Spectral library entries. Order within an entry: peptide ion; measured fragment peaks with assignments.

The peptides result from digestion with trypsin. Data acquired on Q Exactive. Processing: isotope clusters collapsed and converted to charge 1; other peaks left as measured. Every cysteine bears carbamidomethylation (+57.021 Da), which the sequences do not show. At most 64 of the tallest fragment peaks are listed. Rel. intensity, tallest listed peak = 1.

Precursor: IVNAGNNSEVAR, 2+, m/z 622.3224
```text
101.071 | 0.036
102.055 | 0.033 Imm-E
110.071 | 0.044
112.086 | 0.021 Imm-R-NH3
113.071 | 0.027
115.086 | 0.025
116.070 | 0.024
126.054 | 0.022
127.086 | 0.044
129.102 | 0.070
136.075 | 0.052
141.065 | 0.070
143.117 | 0.020
155.081 | 0.064
158.091 | 0.230 y(1)-NH3+
169.133 | 0.044
171.075 | 0.032
173.055 | 0.017
175.118 | 0.210 y(1)+
185.164 | 1.000 a(2)+
186.087 | 0.228 internal NA
187.106 | 0.102
189.086 | 0.027
197.092 | 0.034
197.127 | 0.032
213.158 | 0.360 b(2)+
214.117 | 0.101 internal VN
226.081 | 0.031
226.117 | 0.037
243.108 | 0.021 internal NAG
244.128 | 0.033
244.166 | 0.017
246.155 | 0.122 y(2)+
258.107 | 0.026
285.155 | 0.039 internal VNA
299.173 | 0.020
327.201 | 0.202 b(3)+
345.221 | 0.108 y(3)+
474.264 | 0.054 y(4)+
489.651 | 0.016
490.216 | 0.018
499.219 | 0.027
557.761 | 0.026
561.293 | 0.139 y(5)+
658.306 | 0.027 y(6)-NH3+
675.336 | 0.134 y(6)+
733.339 | 0.037
740.357 | 0.028
772.346 | 0.045
789.382 | 0.153 y(7)+
829.379 | 0.048 y(8)-NH3+
830.362 | 0.022
846.402 | 0.657 y(8)+
848.396 | 0.017
917.441 | 0.326 y(9)+
927.414 | 0.052
1014.455 | 0.113 y(10)-NH3+
1015.444 | 0.042
1031.479 | 0.738 y(10)+
1045.485 | 0.017
1046.473 | 0.019
1114.516 | 0.018
1130.529 | 0.021
1142.533 | 0.228
```
ID confidence: 99%

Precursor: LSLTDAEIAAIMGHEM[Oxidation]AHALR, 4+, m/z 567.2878
```text
102.055 | 0.033 Imm-E
110.071 | 0.050 Imm-H
120.080 | 0.166
129.102 | 0.077
130.065 | 0.045
130.086 | 0.024
132.081 | 0.025
136.075 | 0.031
147.112 | 0.033
155.117 | 0.024
157.133 | 0.028
158.092 | 0.027 y(1)-NH3+
159.076 | 0.026
159.091 | 0.114
169.134 | 0.024
170.059 | 0.030
173.127 | 0.175 a(2)+
175.118 | 0.219 y(1)+
185.127 | 0.030
185.165 | 0.031
187.071 | 0.028
187.086 | 0.029
187.144 | 0.043
189.086 | 0.031
197.127 | 0.027
201.086 | 0.031
201.122 | 0.106 b(2)+
215.138 | 0.040
217.081 | 0.056
261.155 | 0.035
267.148 | 0.036
288.117 | 0.029 internal TDA
288.201 | 0.040 y(2)+
316.112 | 0.030 internal DAE
374.239 | 0.043
401.286 | 0.070
417.160 | 0.027 internal TDAE
458.738 | 0.030 y(8)-CH4SO++
489.265 | 0.025
490.738 | 0.063 y(8)++
552.771 | 0.035
559.256 | 0.031
602.347 | 0.085
650.368 | 0.025 y(6)-CH4SO+
654.341 | 0.027
676.825 | 0.047 y(12)++
681.356 | 0.025
701.409 | 0.032
713.343 | 0.025
732.251 | 0.049
768.891 | 0.024 y(14)++
779.407 | 0.029 y(7)-CH4SO+
837.422 | 0.024
843.405 | 0.029 y(7)+
973.482 | 0.033
1003.489 | 0.085
1037.491 | 0.037 y(9)+
1097.490 | 0.033
1114.519 | 0.374
1132.533 | 1.000
1168.526 | 0.117 y(10)+
1288.650 | 0.044 y(12)-CH4SO+
1359.683 | 0.060 y(13)-CH4SO+
1423.688 | 0.093 y(13)+
```
ID confidence: 99%

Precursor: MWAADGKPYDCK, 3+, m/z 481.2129
```text
104.053 | 0.299 Imm-M
110.071 | 0.037
115.086 | 0.114
120.080 | 0.042
129.102 | 1.000 y(1)-H2O+
130.064 | 0.103
130.086 | 0.078 y(1)-NH3+
131.117 | 0.128
132.080 | 0.068
133.042 | 0.022 Imm-C(cam)
136.075 | 0.032 Imm-Y
143.081 | 0.071
147.112 | 0.113 y(1)+
158.083 | 0.026
158.095 | 0.036
159.058 | 0.180
159.091 | 0.260 Imm-W
170.059 | 0.054
175.119 | 0.018
186.123 | 0.174
187.086 | 0.105
197.107 | 0.022
208.095 | 0.025
225.122 | 0.031
230.128 | 0.055
231.097 | 0.057
233.128 | 0.035
241.095 | 0.034
242.149 | 0.082
245.110 | 0.086
262.139 | 0.116
272.104 | 0.056
276.169 | 0.113
283.139 | 0.107
289.131 | 0.043 y(2)-H2O+
290.132 | 0.346 a(2)+
301.152 | 0.041
307.142 | 0.392 y(2)+
318.126 | 0.086 b(2)+
333.190 | 0.024
341.647 | 0.075 y(5)++
344.180 | 0.065
354.174 | 0.021
375.223 | 0.053
376.148 | 0.076 internal PYD
389.159 | 0.022 b(3)+
422.167 | 0.081 y(3)+
488.302 | 0.026
508.182 | 0.023
527.734 | 0.019
536.176 | 0.034 internal PYDC
554.186 | 0.020
562.747 | 0.028 y(10)++
573.003 | 0.015
585.228 | 0.035 y(4)+
647.272 | 0.017 y(11)-NH3++
664.270 | 0.025 y(5)-H2O+
682.281 | 0.474 y(5)+
689.395 | 0.015
718.393 | 0.176
818.354 | 0.018
829.423 | 0.064
867.399 | 0.030 y(7)+
982.418 | 0.024 y(8)+
```
ID confidence: 98%

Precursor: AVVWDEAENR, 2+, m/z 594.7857
```text
101.071 | 0.051
102.055 | 0.052 Imm-E
104.053 | 0.170
110.071 | 0.396
120.080 | 0.116
127.086 | 0.240
129.102 | 0.114
130.064 | 0.055
130.086 | 0.048
132.080 | 0.121
136.075 | 0.126
143.117 | 0.904 a(2)+
147.112 | 0.101
158.092 | 0.080 y(1)-NH3+
159.091 | 0.698 Imm-W
167.054 | 0.058
170.060 | 0.081
171.112 | 1.000 b(2)+
173.092 | 0.088 internal EA-CO
175.118 | 0.431 y(1)+
184.169 | 0.054
187.085 | 0.137
187.143 | 0.058
189.068 | 0.055
195.087 | 0.058
197.128 | 0.049
201.085 | 0.152 internal EA
201.122 | 0.051
225.159 | 0.116
239.094 | 0.092
241.067 | 0.149
258.159 | 0.184 internal VW-CO
270.180 | 0.094 b(3)+
276.165 | 0.071
285.006 | 0.294
286.154 | 0.091 internal VW
289.160 | 0.291 y(2)+
299.059 | 0.183
302.112 | 0.073 internal WD
304.094 | 0.193
324.145 | 0.111
347.203 | 0.196
355.064 | 0.503
418.202 | 0.099 y(3)+
433.732 | 0.078
443.241 | 0.063
460.286 | 0.211
462.177 | 0.081
489.239 | 0.235 y(4)+
561.333 | 0.803
600.258 | 0.063
618.280 | 0.430 y(5)+
680.372 | 0.090
680.382 | 0.207
698.390 | 0.760
733.307 | 0.877 y(6)+
867.450 | 0.257
884.461 | 0.085
902.361 | 0.064 y(7)-NH3+
919.384 | 0.715 y(7)+
1018.451 | 0.325 y(8)+
1056.510 | 0.194
1169.539 | 0.106
1187.553 | 0.433
```
ID confidence: 99%